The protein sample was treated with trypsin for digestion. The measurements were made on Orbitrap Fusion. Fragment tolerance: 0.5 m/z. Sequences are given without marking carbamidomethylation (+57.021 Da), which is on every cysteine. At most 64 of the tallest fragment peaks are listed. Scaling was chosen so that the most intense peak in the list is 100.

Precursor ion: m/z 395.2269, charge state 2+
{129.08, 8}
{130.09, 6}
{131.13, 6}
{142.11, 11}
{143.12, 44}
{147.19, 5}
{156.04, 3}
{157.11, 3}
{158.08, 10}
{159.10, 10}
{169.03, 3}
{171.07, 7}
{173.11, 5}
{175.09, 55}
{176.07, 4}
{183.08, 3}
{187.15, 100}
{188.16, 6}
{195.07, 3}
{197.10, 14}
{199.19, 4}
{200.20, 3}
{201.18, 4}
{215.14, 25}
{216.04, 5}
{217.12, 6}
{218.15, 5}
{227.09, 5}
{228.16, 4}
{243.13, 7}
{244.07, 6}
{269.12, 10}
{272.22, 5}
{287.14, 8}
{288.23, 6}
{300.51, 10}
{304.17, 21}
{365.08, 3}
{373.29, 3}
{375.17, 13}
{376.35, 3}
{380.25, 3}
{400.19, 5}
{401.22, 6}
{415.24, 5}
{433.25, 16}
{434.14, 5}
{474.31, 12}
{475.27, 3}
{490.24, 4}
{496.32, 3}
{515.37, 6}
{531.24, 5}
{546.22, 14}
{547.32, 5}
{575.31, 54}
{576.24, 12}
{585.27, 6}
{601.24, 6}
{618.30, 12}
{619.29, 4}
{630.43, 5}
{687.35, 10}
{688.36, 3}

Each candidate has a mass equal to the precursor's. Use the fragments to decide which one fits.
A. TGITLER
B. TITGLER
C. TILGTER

B fits best. Matching b and y ions: 6 for A, 8 for B and 6 for C.

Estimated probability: 0.99
Fragment annotation: y1 at 175.09, y2 at 304.17, y4 at 474.31, y5 at 575.31, b2 at 215.14, b4 at 373.29, y1-NH3 at 158.08, y2-NH3 at 287.14, y3-NH3 at 400.19, b2-H2O at 197.10, a2 at 187.15, y4+i at 475.27, y5+i at 576.24